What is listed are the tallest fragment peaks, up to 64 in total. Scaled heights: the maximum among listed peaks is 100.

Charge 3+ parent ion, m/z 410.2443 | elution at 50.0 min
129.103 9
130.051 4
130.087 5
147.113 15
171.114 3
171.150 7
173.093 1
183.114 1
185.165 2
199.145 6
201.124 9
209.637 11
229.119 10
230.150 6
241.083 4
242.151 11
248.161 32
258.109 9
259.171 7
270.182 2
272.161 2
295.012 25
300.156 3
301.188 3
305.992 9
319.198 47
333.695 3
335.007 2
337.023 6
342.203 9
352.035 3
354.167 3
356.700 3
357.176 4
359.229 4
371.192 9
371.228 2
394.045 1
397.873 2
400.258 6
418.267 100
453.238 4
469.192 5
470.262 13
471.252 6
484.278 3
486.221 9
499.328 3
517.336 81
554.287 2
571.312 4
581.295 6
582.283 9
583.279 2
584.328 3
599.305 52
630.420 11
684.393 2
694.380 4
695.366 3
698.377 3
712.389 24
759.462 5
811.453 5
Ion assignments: y1-H2O 129.103 | y1-NH3 130.087 | y1 147.113 | internal VA 171.114 | internal VV-CO 171.150 | internal AT 173.093 | internal VV 199.145 | a2 201.124 | y4++ 209.637 | b2 229.119 | y2-H2O 230.150 | internal LQ 242.151 | y2 248.161 | internal QE 258.109 | y5++ 259.171 | internal VVA 270.182 | internal VAT 272.161 | y3-H2O 301.188 | y3 319.198 | b3 342.203 | internal DLQ 357.176 | internal LQE 371.192 | y7-H2O++ 371.228 | y4-H2O 400.258 | y4 418.267 | b4-NH3 453.238 | b4 470.262 | internal LQEL 484.278 | internal DLQE 486.221 | y5-H2O 499.328 | y5 517.336 | a5 571.312 | b5-H2O 581.295 | b5-NH3 582.283 | b5 599.305 | y6 630.420 | a6 684.393 | b6-H2O 694.380 | b6-NH3 695.366 | b6 712.389 | y7 759.462 | b7 811.453
Peptide: LDLQELVVATK (firm, 99%)
Modifications: none
Molecular formula: C55H97N13O18
Precursor error: +2.9 ppm
Protein: Coiled-coil domain-containing protein 40 (CCDC40, Q4G0X9)
Residues: 308-318
Protein's organism: Homo sapiens
Order not fixed by the main ion series: L1-D2

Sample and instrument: organism=Homo sapiens. The protease used was trypsin. These are HCD spectra.